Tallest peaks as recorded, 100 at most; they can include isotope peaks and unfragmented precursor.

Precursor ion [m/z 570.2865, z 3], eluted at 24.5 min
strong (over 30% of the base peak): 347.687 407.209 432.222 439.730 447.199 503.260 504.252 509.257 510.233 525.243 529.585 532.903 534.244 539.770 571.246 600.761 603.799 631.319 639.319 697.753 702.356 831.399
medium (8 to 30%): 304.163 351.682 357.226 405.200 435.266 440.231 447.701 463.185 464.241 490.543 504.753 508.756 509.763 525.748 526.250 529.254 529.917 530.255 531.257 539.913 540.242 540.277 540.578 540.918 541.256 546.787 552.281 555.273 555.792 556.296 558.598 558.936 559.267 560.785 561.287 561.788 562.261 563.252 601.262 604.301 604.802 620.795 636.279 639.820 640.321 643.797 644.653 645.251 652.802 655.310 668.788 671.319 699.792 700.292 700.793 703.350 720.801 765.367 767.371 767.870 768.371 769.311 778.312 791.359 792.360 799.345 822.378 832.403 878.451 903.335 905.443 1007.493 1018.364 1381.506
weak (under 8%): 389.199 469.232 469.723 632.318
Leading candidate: AAHTQQQLEAQAQER
Certainty: very high
Mass error: +5.2 ppm; Explained intensity: 28%; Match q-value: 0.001; Source protein: Pericentrin (Pcnt, P48725); Protein positions: 2456-2470; Species: Mus musculus; Observed mass: 1707.838 Da; Peptide ends: one end was not made by the enzyme
Interpreted peaks: [(304.16, "y_2"), (432.22, "y_3"), (503.26, "y_4"), (631.32, "y_5"), (702.36, "y_6"), (351.68, "y_6 2+"), (831.40, "y_7"), (765.37, "b_7"), (878.45, "b_8"), (439.73, "b_8 2+"), (1007.49, "b_9"), (504.25, "b_9 2+"), (539.77, "b_10 2+"), (603.80, "b_11 2+"), (639.32, "b_12 2+"), (703.35, "b_13 2+"), (440.23, "b_8 2+ isotope"), (504.75, "b_9 2+ isotope"), (604.30, "b_11 2+ isotope"), (604.80, "b_11 2+ 2nd isotope"), (632.32, "y_5 isotope"), (639.82, "b_12 2+ isotope"), (640.32, "b_12 2+ 2nd isotope"), (832.40, "y_7 isotope")]

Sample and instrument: Material from Mus musculus was analysed. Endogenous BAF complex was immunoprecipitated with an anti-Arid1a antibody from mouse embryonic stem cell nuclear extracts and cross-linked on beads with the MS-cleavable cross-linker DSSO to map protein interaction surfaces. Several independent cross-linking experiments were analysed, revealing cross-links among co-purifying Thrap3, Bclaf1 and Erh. Digestion: trypsin. Instrument: Orbitrap Fusion Lumos, CID.